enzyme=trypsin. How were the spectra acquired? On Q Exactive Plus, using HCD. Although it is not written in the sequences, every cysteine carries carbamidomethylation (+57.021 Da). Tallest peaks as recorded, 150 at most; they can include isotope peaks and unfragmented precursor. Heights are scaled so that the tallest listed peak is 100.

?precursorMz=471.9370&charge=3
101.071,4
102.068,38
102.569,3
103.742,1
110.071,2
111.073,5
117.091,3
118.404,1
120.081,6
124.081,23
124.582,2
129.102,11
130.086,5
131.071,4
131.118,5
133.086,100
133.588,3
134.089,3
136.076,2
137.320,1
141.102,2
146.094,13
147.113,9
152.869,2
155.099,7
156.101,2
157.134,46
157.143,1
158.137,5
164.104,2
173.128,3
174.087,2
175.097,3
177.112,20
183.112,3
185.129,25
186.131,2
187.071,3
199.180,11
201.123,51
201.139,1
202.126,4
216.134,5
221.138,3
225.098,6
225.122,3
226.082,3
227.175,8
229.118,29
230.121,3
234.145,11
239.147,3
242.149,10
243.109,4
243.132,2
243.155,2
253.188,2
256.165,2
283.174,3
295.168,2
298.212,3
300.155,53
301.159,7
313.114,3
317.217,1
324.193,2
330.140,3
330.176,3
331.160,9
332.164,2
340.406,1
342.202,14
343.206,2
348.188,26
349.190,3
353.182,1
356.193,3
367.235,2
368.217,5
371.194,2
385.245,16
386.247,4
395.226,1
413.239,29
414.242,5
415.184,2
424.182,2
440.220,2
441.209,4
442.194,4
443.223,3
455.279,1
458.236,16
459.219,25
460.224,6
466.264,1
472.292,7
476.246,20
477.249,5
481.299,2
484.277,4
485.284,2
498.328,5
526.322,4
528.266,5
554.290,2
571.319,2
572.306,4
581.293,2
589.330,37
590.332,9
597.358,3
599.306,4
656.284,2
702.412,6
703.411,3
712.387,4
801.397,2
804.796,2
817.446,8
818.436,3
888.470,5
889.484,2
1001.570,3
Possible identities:
1) AVEILADIIQNSK (99%)
Modifications: none; Molecular formula: C62H108N16O21; Mass error: +1.2 ppm; Cleavages seen: 10 of 12; Order not fixed by the main ion series: A1-E3
Fragment assignments:
Q immonium 101.071
y1-H2O 129.102
y1-NH3 130.086
y1 147.113
y2-H2O 216.134
y2 234.145
y5^2 295.168
int. ILA 298.212
b3 300.155
b3 M+1 301.159
int. VEI-H2O 324.193
int. QNS 330.140
y3-H2O 330.176
y3-NH3 331.160
y3-NH3 M+1 332.164
int. VEI 342.202
int. VEI M+1 343.206
y3 348.188
y3 M+1 349.190
int. IQN 356.193
a4 385.245
a4 M+1 386.247
b4-H2O 395.226
b4 413.239
b4 M+1 414.242
int. IQNS 443.223
y4-H2O 458.236
y4-NH3 459.219
y4-NH3 M+1 460.224
prec-NH3^3 466.264
y4 476.246
y4 M+1 477.249
a5 498.328
b5 526.322
y5-H2O 571.319
y5-NH3 572.306
y5 589.330
y5 M+1 590.332
b6 597.358
y6 702.412
y6 M+1 703.411
b7 712.387
y7 817.446
y8 888.470
y9 1001.570